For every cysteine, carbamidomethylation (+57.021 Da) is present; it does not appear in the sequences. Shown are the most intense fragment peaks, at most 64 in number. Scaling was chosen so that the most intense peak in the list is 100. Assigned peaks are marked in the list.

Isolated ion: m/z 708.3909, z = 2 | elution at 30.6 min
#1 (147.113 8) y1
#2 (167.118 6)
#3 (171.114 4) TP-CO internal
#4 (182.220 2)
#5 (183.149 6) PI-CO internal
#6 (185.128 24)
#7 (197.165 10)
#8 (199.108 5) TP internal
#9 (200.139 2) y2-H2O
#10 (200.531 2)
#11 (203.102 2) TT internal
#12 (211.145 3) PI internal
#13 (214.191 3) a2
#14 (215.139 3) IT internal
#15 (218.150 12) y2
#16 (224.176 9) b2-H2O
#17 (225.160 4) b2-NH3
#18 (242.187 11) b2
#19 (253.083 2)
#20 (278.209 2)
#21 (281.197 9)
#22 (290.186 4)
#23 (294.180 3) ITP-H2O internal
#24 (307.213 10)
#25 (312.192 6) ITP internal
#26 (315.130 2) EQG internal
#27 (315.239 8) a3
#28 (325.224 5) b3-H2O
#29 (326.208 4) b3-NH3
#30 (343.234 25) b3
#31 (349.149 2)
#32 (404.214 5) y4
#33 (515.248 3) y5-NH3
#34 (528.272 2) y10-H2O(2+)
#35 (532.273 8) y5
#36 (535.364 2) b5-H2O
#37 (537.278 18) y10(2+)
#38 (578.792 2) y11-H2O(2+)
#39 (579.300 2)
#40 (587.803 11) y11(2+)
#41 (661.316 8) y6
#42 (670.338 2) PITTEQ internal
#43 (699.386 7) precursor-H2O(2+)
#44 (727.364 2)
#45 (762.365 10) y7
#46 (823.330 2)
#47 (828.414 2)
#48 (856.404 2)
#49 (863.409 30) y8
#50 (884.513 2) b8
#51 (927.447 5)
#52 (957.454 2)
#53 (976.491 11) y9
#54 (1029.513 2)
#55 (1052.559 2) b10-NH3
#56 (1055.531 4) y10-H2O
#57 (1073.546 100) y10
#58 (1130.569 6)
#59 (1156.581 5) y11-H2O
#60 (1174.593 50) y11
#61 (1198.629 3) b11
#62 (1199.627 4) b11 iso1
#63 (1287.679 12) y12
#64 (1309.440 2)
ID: KITPITTEQGEAK [0.99]
Chemical formula: C61H106N16O22
Calculated monoisotopic mass: 1414.7668 Da
Precursor error: +0.3 ppm
Neutral mass: 1414.767 Da

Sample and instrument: The origin of the sample is Entamoeba histolytica HM-1:IMSS. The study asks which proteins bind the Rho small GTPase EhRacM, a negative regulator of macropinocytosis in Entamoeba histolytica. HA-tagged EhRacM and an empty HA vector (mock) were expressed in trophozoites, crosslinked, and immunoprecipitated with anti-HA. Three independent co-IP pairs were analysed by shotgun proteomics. The sample: strain: HM-1:IMSS; material: trophozoites; genotype: HA-EhRacM overexpression; treatment: DSP crosslinking; medium: BIS medium; extract: anti-HA co-immunoprecipitation eluate. Cleavage enzyme: trypsin. The experiment used Orbitrap Fusion Lumos as its mass spectrometer.